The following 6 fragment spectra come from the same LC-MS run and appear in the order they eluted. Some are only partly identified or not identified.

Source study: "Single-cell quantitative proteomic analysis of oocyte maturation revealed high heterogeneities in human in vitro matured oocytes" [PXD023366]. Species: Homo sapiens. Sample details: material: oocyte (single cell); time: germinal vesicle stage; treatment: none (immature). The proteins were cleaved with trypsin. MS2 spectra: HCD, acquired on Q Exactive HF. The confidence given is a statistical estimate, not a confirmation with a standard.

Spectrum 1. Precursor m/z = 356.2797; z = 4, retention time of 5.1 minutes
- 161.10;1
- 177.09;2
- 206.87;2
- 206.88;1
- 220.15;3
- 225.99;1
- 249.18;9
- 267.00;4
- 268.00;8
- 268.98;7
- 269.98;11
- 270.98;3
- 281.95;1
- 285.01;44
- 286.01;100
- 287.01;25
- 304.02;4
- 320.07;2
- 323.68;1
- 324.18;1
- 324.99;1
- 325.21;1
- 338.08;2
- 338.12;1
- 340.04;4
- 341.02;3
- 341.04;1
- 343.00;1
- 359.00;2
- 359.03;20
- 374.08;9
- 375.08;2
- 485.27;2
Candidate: no confident match

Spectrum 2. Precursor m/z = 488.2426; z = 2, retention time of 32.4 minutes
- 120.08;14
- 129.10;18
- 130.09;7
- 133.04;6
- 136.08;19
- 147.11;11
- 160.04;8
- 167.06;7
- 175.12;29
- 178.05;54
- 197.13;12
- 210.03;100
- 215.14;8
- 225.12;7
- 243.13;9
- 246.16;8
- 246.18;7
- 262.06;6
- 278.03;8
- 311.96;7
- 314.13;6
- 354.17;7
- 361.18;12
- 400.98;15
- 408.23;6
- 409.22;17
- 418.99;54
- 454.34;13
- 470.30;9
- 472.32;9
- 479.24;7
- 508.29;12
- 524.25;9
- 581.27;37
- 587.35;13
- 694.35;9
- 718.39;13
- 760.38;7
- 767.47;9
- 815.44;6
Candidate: C[Carbamidomethyl]PMDLLAR - 0.99
Mass error: +3.0 ppm; Explained intensity: 16%; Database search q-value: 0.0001; Protein: Zona pellucida sperm-binding protein 4 (ZP4, Q12836)
Fragment annotation: y1 +R (175.12), y2 +A (246.16), y4 +LL (472.32), y5 +D (587.35), y6 +M (718.39), y7 +P (815.44), y7++ (408.23), a1 (133.04), parent-H2O++ (479.24)
Probably co-isolated: KLVIPSELGYGER/3 at m/z 487.61, with y3 (361.18), b4 (454.34), y4 (524.25), y5 (581.27), y6 (694.35), b7 (767.47)

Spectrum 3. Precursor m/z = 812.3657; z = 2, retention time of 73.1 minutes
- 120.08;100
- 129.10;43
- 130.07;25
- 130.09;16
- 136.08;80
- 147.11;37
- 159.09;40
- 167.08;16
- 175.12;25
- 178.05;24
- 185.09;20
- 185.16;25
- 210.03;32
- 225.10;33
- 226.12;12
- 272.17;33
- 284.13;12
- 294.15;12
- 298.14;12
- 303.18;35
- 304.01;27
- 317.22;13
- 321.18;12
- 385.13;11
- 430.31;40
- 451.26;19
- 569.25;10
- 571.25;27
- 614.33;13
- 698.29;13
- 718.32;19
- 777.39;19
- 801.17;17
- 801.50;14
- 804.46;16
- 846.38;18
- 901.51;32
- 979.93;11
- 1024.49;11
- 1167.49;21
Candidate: none found

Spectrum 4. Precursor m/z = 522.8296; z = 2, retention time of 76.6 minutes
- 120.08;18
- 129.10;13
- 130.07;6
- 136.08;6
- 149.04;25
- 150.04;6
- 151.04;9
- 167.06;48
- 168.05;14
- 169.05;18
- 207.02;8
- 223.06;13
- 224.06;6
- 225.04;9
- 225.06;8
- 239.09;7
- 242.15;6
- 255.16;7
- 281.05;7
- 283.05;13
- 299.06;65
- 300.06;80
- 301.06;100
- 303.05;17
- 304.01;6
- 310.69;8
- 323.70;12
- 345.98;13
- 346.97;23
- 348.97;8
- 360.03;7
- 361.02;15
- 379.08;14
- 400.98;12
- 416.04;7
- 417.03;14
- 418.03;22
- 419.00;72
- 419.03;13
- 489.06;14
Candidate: not identified

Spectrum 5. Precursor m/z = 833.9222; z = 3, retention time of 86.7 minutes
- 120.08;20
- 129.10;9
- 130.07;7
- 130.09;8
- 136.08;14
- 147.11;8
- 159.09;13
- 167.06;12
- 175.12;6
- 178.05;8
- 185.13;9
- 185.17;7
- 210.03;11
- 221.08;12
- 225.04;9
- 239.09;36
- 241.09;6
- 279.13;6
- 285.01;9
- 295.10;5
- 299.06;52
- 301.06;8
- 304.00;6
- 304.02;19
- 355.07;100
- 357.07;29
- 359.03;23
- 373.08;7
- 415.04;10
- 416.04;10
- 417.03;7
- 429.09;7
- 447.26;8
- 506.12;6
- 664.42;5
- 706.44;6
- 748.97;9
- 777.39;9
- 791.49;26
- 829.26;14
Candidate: no peptide assigned

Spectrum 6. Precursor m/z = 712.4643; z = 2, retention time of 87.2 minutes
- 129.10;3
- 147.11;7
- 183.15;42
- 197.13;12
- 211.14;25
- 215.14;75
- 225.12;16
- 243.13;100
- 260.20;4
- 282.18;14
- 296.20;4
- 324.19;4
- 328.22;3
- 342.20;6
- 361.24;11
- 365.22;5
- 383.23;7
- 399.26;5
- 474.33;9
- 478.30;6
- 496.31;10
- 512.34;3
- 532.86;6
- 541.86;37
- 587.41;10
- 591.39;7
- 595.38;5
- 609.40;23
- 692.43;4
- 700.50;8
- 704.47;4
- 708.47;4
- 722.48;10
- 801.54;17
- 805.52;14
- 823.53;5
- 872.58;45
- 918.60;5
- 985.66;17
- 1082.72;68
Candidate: ELVPLATLLITIK - 0.99
Mass error: +5.5 ppm; Explained intensity: 88%; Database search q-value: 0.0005; Protein: NACHT, LRR and PYD domains-containing protein 13 (NLRP13, Q86W25)
Fragment annotation: y1 +K (147.11), y2 +I (260.20), y3 +T (361.24), y4 +I (474.33), y5 +L (587.41), y6 +L (700.50), y7 +T (801.54), y8 +A (872.58), y9 +L (985.66), y10 +P (1082.72), y10++ (541.86), b2 +EL (243.13), b3 +V (342.20), y1-H2O (129.10), y10-H2O++ (532.86), b2-H2O (225.12), b3-H2O (324.19), a2 (215.14), int PL-CO (183.15), int VP (197.13), int PL (211.14), int PLA (282.18), int TLL (328.22), int PLAT (383.23), int LATL (399.26), int PLATL (496.31), int PLATLL (609.40)